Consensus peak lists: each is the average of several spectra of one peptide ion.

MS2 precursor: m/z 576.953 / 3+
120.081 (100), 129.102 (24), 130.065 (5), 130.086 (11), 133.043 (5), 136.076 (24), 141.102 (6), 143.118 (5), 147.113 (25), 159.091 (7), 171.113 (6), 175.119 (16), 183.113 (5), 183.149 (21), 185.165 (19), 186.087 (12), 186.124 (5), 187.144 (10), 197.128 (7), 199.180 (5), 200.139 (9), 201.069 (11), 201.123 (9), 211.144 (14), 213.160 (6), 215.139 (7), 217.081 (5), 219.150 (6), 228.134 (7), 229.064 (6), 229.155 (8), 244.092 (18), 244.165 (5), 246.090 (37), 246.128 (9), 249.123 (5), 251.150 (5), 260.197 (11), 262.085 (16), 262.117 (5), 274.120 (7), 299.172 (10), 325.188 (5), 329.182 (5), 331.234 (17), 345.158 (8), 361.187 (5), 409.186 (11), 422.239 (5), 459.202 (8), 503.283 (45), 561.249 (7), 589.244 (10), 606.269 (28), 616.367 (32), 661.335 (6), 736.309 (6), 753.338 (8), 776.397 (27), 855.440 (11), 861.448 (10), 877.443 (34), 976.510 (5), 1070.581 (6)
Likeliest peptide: MNVNFFVTC[Carbamidomethyl]IGDALK
Confidence in the match: almost certain, 99%
Other possibilities: n/a
Modifications: carbamidomethylation on C9
Cleavages seen: 12 of 14
Taxon: Escherichia coli
Fragment assignments:
immonium F: 120.081
y5+: 503.283
b2+: 246.090
y8+: 877.443
y6+: 616.367
b5+: 606.269
y7+: 776.397
y1+: 147.113
y1-H2O+: 129.102
internal GDA: 244.092
y3+: 331.234
internal TC[Carbamidomethyl]: 262.085
y1-NH3+: 130.086
y2+: 260.197
internal NFF: 409.186
b5-NH3+: 589.244
internal C[Carbamidomethyl]I-CO: 246.128
internal VT: 201.123
b4+: 459.202
b3+: 345.158
b6+: 753.338
internal C[Carbamidomethyl]I: 274.120
b6-NH3+: 736.309
b2-NH3+: 229.064
internal IG: 171.113
immonium C(cam): 133.043
internal VNF: 361.187
y9+: 976.510
internal NF: 262.117
internal IG-CO: 143.118
internal VT-H2O: 183.113

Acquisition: The analysed material came from Escherichia coli. Fragmentation type: HCD.